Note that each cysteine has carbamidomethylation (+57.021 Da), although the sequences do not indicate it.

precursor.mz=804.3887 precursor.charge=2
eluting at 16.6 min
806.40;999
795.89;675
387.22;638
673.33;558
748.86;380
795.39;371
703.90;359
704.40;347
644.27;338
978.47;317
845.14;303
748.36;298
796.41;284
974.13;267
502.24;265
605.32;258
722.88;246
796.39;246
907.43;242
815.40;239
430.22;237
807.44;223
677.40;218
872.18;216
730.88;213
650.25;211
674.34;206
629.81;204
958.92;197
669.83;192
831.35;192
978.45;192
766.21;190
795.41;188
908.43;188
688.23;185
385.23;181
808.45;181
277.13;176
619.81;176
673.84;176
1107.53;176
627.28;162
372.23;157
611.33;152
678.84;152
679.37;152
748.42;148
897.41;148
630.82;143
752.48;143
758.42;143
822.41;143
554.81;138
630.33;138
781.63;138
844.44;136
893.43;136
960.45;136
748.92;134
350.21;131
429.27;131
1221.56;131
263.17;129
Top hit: LSADDKASGRGAESPF - high
Elemental formula: C67H106N20O26
Calculated monoisotopic mass: 1606.7587 Da
Error: +2.6 ppm
Share of listed intensity explained: 24%
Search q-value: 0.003
Residues the ladder does not order: L1-S2, A3-D4, S8-E13, P15-F16
Assigned peaks:
mz,ion
387.22,b4
673.33,a7 or b14 2+
795.39,precursor-H2O 2+
704.40,y14 2+
978.47,y10
502.24,b5
907.43,y9
611.33,y12 2+
630.33,b6
960.45,y10-H2O
350.21,y3
1221.56,y12
263.17,y2

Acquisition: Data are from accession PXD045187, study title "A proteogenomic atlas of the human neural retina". The sample originates from Homo sapiens. Proteins were proteolysed with chymotrypsin. The data come from timsTOF Pro 2. Low-resolution MS/MS; allow 0.5 m/z on fragment masses.